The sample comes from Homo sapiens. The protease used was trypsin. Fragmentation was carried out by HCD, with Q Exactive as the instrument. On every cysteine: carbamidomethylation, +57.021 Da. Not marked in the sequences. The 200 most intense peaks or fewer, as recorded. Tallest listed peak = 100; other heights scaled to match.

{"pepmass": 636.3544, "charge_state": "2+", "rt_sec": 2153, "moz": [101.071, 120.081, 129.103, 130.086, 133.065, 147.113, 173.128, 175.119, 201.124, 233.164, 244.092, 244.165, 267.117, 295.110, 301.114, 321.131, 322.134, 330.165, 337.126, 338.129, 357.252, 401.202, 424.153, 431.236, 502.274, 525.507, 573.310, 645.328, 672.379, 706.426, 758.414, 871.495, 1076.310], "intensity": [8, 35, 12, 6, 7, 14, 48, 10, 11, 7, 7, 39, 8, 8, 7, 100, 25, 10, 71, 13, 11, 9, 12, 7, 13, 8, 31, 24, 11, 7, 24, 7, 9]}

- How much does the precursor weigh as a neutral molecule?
  With 1.00728 as the proton mass, (m/z − 1.00728) × 2 = 1270.694 Da.

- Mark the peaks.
  175.119 = y(1) +R, 431.236 = y(4) +GQA, 502.274 = y(5) +A, 645.328 = y(6) +E[Methyl], 758.414 = y(7) +L, 871.495 = y(8) +L, 201.124 = b(2) +SI, 330.165 = b(3) +E, 401.202 = b(4) +A, 173.128 = a(2), 101.071 = immonium Q

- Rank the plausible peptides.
  #1 SIEALLE[Methyl]AGQAR - 90%

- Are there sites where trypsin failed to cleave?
  The peptide contains none.

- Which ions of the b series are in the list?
  b2, b3 and b4.

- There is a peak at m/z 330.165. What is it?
  The signal at m/z 330.165 corresponds to b(3), namely the first 3 residues (SIE), charge 1+.